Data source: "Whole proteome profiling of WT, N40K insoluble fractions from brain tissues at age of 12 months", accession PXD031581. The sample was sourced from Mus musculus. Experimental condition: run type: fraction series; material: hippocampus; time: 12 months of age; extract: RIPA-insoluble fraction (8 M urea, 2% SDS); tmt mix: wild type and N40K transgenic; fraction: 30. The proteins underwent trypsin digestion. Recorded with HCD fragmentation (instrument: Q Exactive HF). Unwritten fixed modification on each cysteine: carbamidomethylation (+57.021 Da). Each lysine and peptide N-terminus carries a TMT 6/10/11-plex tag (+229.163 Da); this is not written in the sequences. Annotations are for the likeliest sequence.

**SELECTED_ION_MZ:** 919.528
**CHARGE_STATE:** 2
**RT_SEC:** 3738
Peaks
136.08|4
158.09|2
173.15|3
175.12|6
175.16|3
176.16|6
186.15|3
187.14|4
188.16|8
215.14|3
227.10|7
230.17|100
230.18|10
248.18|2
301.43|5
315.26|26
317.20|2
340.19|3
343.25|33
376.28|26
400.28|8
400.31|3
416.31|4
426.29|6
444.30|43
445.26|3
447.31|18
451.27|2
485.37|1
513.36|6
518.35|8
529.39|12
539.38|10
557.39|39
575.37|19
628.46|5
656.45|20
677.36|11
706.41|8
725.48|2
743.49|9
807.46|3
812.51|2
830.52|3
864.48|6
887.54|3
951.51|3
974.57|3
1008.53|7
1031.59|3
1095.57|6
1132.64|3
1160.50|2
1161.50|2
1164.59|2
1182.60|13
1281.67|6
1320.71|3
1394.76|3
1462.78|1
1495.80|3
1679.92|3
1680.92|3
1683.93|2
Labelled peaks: 376.28 = y1 +K | 447.31 = y2 +A | 518.35 = y3 +A | 575.37 = y4 +G | 706.41 = y5 +M | 807.46 = y6 +T | 864.48 = y7 +G | 951.51 = y8 +S | 1008.53 = y9 +G | 1095.57 = y10 +S | 1182.60 = y11 +S | 1281.67 = y12 +V | 1394.76 = y13 +L | 1495.80 = y14 +T | 343.25 = b1 +I | 444.30 = b2 +T | 557.39 = b3 +L | 656.45 = b4 +V | 743.49 = b5 +S | 830.52 = b6 +S | 887.54 = b7 +G | 974.57 = b8 +S | 1031.59 = b9 +G | 1132.64 = b10 +T | 1320.71 = b12 +MG | 1462.78 = b14 +AA | 1164.59 = y11-H2O | 426.29 = b2-H2O | 539.38 = b3-H2O | 725.48 = b5-H2O | 812.51 = b6-H2O | 315.26 = a1 | 416.31 = a2 | 529.39 = a3 | 628.46 = a4 | 187.14 = internal-TL-CO | 215.14 = internal-TL | 230.17 = tag ion
Interpretation: ITLVSSGSGTMGAAK (confidence 0.99)
Elemental formula: C73[13C]8H142N18[15N]2O25S
Monoisotopic mass: 1837.0385 Da
Explained intensity: 81%
Protein match: Flotillin-1 (Flot1, O08917)
Location: 378-392
Order taken from the database: none